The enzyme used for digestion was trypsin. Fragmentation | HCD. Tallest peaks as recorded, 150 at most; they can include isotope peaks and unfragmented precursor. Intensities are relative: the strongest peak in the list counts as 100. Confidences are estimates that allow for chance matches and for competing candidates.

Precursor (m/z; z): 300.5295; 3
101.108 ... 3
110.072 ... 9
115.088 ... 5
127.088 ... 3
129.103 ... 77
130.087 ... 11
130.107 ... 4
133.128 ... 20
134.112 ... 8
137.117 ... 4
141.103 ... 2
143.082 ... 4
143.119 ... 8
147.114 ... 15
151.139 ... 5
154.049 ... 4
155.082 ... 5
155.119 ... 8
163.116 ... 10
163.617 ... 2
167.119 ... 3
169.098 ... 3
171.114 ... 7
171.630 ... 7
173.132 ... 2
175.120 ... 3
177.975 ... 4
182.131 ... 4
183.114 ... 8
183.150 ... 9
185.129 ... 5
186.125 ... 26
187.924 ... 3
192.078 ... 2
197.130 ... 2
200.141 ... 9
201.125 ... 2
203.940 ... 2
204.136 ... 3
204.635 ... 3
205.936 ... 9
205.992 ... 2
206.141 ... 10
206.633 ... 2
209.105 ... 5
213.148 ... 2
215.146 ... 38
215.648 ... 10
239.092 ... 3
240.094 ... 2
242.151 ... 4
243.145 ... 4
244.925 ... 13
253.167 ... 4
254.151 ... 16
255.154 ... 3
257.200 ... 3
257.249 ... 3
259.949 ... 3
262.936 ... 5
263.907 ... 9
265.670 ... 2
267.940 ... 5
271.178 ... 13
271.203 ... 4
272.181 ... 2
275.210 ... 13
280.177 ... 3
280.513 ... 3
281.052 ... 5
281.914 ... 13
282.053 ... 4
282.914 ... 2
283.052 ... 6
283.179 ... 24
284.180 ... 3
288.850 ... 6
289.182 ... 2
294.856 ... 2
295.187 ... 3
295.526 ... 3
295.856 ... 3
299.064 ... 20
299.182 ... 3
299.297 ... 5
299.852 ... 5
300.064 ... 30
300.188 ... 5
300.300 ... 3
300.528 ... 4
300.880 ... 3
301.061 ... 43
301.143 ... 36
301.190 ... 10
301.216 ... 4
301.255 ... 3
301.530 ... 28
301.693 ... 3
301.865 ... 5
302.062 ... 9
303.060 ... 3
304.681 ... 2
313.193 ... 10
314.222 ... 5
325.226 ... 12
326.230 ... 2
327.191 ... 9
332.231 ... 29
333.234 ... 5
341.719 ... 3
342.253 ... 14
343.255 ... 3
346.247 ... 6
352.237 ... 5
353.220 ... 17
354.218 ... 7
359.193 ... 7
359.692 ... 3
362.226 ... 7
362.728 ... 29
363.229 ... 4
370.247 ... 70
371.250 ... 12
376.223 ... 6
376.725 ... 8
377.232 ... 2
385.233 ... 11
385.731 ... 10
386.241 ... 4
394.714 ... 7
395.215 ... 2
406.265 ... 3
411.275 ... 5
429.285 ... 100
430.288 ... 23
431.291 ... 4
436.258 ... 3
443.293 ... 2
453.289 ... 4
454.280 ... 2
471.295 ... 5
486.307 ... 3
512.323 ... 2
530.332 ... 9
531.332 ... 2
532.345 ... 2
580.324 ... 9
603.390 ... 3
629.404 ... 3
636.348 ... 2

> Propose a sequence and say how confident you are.
KAAVTPGKK (prob. 99%)

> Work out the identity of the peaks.
101.108 (a1), 115.088 (int(AA-CO)), 127.088 (b3-H2O++), 129.103 (y1-H2O), 130.087 (y1-NH3), 130.107 (y1-H2O isotope), 143.082 (int(AA)), 143.119 (int(AV-CO)), 147.114 (y1), 155.082 (int(PG)), 171.114 (int(AV)), 182.131 (b2-H2O), 183.114 (b2-NH3), 186.125 (int(GK)), 200.141 (b2), 201.125 (int(VT)), 206.633 (y4-NH3++), 215.146 (y4++), 215.648 (y4++ isotope), 242.151 (int(AAV)), 253.167 (b3-H2O), 254.151 (b3-NH3), 255.154 (b3-NH3 isotope), 257.200 (y2-H2O), 265.670 (y5++), 271.178 (b3), 272.181 (b3 isotope), 275.210 (y2), 283.179 (int(PGK)), 284.180 (int(PGK) isotope), 294.856 (prec-NH3+++), 300.528 (prec+++), 313.193 (b7++), 314.222 (y3-H2O), 332.231 (y3), 333.234 (y3 isotope), 341.719 (y7-H2O++), 342.253 (a4), 343.255 (a4 isotope), 352.237 (b4-H2O), 353.220 (b4-NH3), 370.247 (b4), 371.250 (b4 isotope), 411.275 (y4-H2O), 429.285 (y4), 430.288 (y4 isotope), 431.291 (y4 2nd isotope), 453.289 (b5-H2O), 471.295 (b5), 512.323 (y5-H2O), 530.332 (y5), 531.332 (y5 isotope), 629.404 (y6)

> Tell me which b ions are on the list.
b2, b3, b4, b5 and b7.

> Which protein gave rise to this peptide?
Nucleolin (NCL, P19338), residues 80 to 88.

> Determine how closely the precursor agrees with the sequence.
The theoretical m/z is 300.5273, which gives an error of +7.4 ppm.